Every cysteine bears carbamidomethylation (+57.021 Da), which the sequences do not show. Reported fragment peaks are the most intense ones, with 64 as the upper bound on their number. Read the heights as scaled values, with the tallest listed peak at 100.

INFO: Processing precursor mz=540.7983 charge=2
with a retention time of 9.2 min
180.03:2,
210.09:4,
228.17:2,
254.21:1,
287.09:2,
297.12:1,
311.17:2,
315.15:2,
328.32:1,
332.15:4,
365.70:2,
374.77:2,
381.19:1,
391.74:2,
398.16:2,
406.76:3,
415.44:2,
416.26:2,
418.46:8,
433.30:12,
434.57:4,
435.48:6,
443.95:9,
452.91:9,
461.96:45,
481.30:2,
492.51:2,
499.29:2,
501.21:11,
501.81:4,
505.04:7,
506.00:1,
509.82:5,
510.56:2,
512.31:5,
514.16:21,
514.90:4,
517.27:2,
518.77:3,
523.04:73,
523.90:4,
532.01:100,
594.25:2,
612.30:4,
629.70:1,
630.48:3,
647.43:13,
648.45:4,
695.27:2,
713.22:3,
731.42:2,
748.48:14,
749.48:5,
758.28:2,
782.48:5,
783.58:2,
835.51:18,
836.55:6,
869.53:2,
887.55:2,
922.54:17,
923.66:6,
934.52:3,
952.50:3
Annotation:
332.15,y3
433.30,y4
647.43,y6
748.48,y7
835.51,y8
418.46,y8(2+)
922.54,y9
461.96,y9(2+)
512.31,y10(2+)
934.52,b10
452.91,y9-H2O(2+)
228.17,b3-H2O
532.01,precursor-H2O(2+)
836.55,y8 iso1
923.66,y9 iso1
Shortlist:
1) GTSSTTITGKK	99%
Modified residues: none | Calculated monoisotopic mass: 1079.5823 Da | Error: -0.2 ppm | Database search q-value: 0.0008 | Neutral mass: 1079.582 Da | Stretches of unproven order: T6-I7, G9-K10

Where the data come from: Digestion: trypsin. Source instrument: LTQ Orbitrap. Expect fragment mass errors of up to 0.5 m/z.